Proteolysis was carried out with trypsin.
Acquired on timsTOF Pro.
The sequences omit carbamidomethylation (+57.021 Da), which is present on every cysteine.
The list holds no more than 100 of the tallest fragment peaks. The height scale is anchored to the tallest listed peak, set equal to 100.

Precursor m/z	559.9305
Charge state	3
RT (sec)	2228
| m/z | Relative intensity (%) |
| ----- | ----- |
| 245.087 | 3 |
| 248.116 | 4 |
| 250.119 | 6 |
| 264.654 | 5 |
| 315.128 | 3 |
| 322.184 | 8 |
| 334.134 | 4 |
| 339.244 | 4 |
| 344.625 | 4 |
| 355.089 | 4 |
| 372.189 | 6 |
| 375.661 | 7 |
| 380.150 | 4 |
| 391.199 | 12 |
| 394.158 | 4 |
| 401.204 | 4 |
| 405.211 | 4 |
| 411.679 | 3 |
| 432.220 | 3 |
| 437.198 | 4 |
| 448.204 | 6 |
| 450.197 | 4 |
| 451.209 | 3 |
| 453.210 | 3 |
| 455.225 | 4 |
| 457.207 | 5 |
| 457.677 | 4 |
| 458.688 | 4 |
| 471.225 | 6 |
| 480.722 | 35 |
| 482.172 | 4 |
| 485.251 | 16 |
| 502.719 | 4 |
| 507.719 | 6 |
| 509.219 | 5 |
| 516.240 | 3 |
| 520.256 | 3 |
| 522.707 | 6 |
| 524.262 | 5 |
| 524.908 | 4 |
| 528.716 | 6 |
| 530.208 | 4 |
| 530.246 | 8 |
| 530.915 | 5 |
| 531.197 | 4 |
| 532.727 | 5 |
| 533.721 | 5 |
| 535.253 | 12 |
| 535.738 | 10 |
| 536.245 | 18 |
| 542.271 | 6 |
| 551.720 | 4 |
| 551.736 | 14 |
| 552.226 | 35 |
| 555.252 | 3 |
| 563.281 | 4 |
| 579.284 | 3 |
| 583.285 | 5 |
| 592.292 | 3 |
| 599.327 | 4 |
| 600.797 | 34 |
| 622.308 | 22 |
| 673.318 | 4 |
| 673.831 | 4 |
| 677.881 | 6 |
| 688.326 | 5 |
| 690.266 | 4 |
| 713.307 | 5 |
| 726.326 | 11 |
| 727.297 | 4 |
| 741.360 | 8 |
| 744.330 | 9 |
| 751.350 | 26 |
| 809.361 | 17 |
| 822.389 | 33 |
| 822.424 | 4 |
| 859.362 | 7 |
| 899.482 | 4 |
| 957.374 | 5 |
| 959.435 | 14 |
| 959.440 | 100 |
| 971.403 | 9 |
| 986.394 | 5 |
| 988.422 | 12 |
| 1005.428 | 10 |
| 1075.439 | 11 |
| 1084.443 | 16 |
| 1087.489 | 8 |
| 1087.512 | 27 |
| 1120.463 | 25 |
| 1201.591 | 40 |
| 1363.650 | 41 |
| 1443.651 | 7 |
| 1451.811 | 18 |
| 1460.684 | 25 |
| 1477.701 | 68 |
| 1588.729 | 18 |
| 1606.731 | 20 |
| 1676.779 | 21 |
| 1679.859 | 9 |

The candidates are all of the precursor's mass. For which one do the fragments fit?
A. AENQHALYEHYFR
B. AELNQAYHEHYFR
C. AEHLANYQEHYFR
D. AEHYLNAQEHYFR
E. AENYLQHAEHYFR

E, peptide AENYLQHAEHYFR. For the b and y ions, the match counts are 8 for A, 6 for B, 6 for C, 6 for D and 12 for E.

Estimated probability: 99%
Explained peaks: 315.128 -> b3, 322.184 -> y2, 391.199 -> internal NYL, 405.211 -> internal YLQ, 455.225 -> y10(3+), 471.225 -> y7-H2O(2+), 485.251 -> y3, 535.253 -> y8-H2O(2+), 535.738 -> y8-NH3(2+), 542.271 -> internal YLQH, 592.292 -> y9-NH3(2+), 600.797 -> y9(2+), 622.308 -> y4, 673.318 -> y10-H2O(2+), 751.350 -> y5, 822.389 -> y6, 959.440 -> y7, 1087.512 -> y8, 1363.650 -> y10, 1460.684 -> y11-NH3, 1477.701 -> y11, 1588.729 -> y12-H2O, 1606.731 -> y12